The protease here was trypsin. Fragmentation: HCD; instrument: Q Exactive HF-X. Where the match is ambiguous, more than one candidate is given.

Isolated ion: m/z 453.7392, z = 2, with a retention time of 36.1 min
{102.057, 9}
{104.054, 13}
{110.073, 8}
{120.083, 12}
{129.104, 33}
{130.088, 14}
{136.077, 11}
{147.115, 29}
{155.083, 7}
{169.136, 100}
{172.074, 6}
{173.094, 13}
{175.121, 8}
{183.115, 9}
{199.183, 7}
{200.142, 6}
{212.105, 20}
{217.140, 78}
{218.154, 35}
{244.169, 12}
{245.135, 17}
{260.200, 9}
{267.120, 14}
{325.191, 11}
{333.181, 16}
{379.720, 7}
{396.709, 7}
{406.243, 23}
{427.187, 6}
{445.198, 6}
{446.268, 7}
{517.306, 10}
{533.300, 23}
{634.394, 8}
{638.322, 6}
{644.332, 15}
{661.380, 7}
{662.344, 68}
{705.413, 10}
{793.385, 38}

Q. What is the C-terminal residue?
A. Residue: lysine (K).

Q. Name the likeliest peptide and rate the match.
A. LMESLDAK
Confidence: 99%

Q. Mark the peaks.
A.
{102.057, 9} [imm(E)]
{104.054, 13} [imm(M)]
{110.073, 8} [?]
{120.083, 12} [?]
{129.104, 33} [y1-H2O]
{130.088, 14} [y1-NH3]
{136.077, 11} [?]
{147.115, 29} [y1]
{155.083, 7} [?]
{169.136, 100} [?]
{172.074, 6} [?]
{173.094, 13} [?]
{175.121, 8} [?]
{183.115, 9} [?]
{199.183, 7} [?]
{200.142, 6} [y2-H2O]
{212.105, 20} [?]
{217.140, 78} [a2]
{218.154, 35} [y2]
{244.169, 12} [?]
{245.135, 17} [b2]
{260.200, 9} [?]
{267.120, 14} [?]
{325.191, 11} [?]
{333.181, 16} [y3]
{379.720, 7} [?]
{396.709, 7} [?]
{406.243, 23} [?]
{427.187, 6} [?]
{445.198, 6} [int(ESLD)]
{446.268, 7} [y4]
{517.306, 10} [?]
{533.300, 23} [y5]
{634.394, 8} [?]
{638.322, 6} [?]
{644.332, 15} [y6-H2O]
{661.380, 7} [?]
{662.344, 68} [y6]
{705.413, 10} [?]
{793.385, 38} [y7]